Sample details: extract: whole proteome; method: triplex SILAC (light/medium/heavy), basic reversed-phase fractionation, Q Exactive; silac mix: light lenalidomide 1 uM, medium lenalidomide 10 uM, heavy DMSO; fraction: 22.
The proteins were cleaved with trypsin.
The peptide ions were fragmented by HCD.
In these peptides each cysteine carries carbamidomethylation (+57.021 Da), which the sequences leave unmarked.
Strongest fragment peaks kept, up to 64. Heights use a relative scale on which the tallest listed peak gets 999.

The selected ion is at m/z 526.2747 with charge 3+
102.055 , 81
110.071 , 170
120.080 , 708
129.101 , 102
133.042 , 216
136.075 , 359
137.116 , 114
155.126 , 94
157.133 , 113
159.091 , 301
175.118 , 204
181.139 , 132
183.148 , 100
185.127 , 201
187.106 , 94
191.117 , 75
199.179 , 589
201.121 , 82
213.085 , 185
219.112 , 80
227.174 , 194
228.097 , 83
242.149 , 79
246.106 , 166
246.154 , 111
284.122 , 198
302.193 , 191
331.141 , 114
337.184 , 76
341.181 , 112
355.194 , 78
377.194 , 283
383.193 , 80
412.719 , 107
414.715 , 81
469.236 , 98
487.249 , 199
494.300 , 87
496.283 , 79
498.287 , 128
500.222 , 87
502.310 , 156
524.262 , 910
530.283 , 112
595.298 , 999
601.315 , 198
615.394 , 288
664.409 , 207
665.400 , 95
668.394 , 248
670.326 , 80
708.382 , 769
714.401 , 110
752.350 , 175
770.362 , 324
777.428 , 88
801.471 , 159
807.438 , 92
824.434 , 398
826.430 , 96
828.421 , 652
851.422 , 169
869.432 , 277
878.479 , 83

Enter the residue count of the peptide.
Peptide length = 15 residues.

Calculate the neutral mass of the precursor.
Subtract 1.00728 from the m/z and multiply the result by 3: 1575.802 Da.

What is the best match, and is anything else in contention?
SGTLQPDAVLAFMAR
How sure: very strong, 99%

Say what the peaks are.
y1	175.118
y2	246.154
y3	377.194
y4	524.262
y5	595.298
y6	708.382
y8	878.479
b3	246.106
b5	487.249
b8	770.362
b9	869.432
b3-H2O	228.097
b4-H2O	341.181
b5-H2O	469.236
b8-H2O	752.350
b9-H2O	851.422
int(LA-CO)	157.133
int(LA)	185.127
int(AF-CO)	191.117
int(PD)	213.085
int(AF)	219.112
int(LQ)	242.149
int(PDA)	284.122
int(PDAV)	383.193
imm(F)	120.080

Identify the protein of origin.
F-box/LRR-repeat protein 18 (FBXL18, Q96ME1), residues 625 to 639.

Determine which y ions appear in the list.
y1, y2, y3, y4, y5, y6 and y8.